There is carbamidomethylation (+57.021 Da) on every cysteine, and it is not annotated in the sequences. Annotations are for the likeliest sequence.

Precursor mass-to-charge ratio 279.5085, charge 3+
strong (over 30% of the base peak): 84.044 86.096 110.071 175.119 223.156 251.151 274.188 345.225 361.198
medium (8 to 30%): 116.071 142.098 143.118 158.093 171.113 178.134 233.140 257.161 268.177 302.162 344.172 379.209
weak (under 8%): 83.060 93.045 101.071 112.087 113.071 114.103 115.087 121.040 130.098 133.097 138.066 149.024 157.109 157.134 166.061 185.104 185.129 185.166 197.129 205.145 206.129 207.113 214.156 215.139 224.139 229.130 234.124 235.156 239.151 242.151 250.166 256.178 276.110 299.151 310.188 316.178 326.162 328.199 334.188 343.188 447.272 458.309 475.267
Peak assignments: {"y1": 175.119, "y2": 274.188, "y3": 345.225, "y4": 458.309, "b2": 251.151, "b3": 379.209, "y1-H2O": 157.109, "y1-NH3": 158.093, "y2-H2O": 256.178, "y2-NH3": 257.161, "y3-NH3": 328.199, "b2-H2O": 233.140, "b3-H2O": 361.198, "b4-NH3": 475.267, "a2": 223.156, "int. AV-CO": 143.118, "int. LA-CO": 157.134, "int. AV": 171.113, "int. LA": 185.129, "int. IQ-CO": 214.156, "int. IQ": 242.151, "immonium Q-NH3": 84.044, "immonium L/I": 86.096, "immonium Q": 101.071, "immonium H": 110.071, "immonium R-NH3": 112.087}
Ranked matches:
- HIQLAVR - 0.98
Share of listed intensity explained: 81%
Cleavages seen: 5 of 6
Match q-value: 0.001
Neutral mass: 835.504 Da

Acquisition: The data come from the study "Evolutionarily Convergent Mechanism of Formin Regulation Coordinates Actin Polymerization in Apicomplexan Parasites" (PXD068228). The sample under study is from Toxoplasma gondii ME49. Recorded for this sample: strain: ME49; extract: in-gel tryptic digest. The proteins were cleaved with trypsin. Instrument used: Orbitrap Eclipse.